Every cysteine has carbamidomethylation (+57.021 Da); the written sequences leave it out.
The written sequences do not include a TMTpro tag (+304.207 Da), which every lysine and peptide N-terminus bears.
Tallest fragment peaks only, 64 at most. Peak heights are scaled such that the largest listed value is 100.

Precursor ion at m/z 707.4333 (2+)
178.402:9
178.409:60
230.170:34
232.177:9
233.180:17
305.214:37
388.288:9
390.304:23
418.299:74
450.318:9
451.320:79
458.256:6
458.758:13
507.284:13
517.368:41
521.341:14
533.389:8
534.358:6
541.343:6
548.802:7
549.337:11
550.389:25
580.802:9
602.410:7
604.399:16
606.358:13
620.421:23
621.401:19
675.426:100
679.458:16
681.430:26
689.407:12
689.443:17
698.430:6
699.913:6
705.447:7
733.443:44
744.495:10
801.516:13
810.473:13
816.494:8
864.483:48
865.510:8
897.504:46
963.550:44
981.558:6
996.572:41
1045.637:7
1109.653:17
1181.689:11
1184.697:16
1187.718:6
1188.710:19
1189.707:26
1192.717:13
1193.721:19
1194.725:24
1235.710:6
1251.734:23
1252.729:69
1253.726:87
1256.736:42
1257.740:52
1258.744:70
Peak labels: 451.320 is y1 | 550.389 is y2 | 681.430 is y3 | 810.473 is y4 | 897.504 is y5 | 996.572 is y6 | 418.299 is b1 | 517.368 is b2 | 604.399 is b3 | 733.443 is b4 | 864.483 is b5 | 963.550 is b6 | 390.304 is a1 | 705.447 is a4 | 698.430 is p-18^2+ | 305.214 is cleaved tag
Sequence: LVSEMVK
Certainty: 0.99
PTMs: only the fixed ones
Elemental formula: C51[13C]14H114N10[15N]4O17S
Mass error: -2.7 ppm
Matched intensity: 36%
Backbone bonds with an ion: 6 of 6
Protein match: Serine/threonine-protein phosphatase 4 regulatory subunit 1 (PPP4R1, Q8TF05)
Residues: 804-810
Organism: Homo sapiens
Measured neutral mass: 1412.852 Da
Order not shown by the fragments: none

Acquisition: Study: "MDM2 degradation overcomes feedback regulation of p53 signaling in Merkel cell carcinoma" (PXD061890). Species sampled: Homo sapiens. Digestion protease: trypsin. These are HCD spectra acquired on Orbitrap Fusion Lumos.